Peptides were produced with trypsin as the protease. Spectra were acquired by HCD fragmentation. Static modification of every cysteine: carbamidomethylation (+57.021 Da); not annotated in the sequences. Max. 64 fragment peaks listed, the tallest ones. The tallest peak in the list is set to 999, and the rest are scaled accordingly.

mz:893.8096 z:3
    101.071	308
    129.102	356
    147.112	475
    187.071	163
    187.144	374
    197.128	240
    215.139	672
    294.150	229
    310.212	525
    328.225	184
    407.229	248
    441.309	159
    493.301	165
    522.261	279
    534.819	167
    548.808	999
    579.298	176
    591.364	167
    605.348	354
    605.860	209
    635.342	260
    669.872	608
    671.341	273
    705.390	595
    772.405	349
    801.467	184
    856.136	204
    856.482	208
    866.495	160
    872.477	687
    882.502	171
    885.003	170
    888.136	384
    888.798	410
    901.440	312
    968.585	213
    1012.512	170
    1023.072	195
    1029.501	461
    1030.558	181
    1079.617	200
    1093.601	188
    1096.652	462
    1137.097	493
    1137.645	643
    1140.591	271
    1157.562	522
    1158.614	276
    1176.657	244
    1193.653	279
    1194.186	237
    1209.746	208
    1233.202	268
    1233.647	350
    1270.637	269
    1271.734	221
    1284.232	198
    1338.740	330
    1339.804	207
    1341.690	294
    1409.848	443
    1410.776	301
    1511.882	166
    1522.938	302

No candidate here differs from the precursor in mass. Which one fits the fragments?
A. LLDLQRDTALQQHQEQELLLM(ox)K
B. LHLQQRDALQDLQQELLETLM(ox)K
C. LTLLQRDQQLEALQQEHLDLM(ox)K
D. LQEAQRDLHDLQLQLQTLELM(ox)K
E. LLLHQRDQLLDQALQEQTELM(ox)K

LTLLQRDQQLEALQQEHLDLM(ox)K, labeled C. Matched b and y fragment ions: 5 for A, 7 for B, 22 for C, 5 for D and 5 for E.

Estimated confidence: confident
Identified fragments:
- immonium Q, 101.071
- y1-H2O, 129.102
- y1, 147.112
- a2, 187.144
- b2-H2O, 197.128
- b2, 215.139
- y2, 294.150
- b3-H2O, 310.212
- b3, 328.225
- y3, 407.229
- b4, 441.309
- y4, 522.261
- b9 2+, 548.808
- b10 2+, 605.348
- y5, 635.342
- b11 2+, 669.872
- y11 2+, 671.341
- b12 2+, 705.390
- y6, 772.405
- precursor-CH4SO 3+, 872.477
- precursor-NH3 3+, 888.136
- y7, 901.440
- y8, 1029.501
- b19 2+, 1137.097
- y9, 1157.562
- b20 2+, 1193.653
- y10, 1270.637
- b11, 1338.740
- y11, 1341.690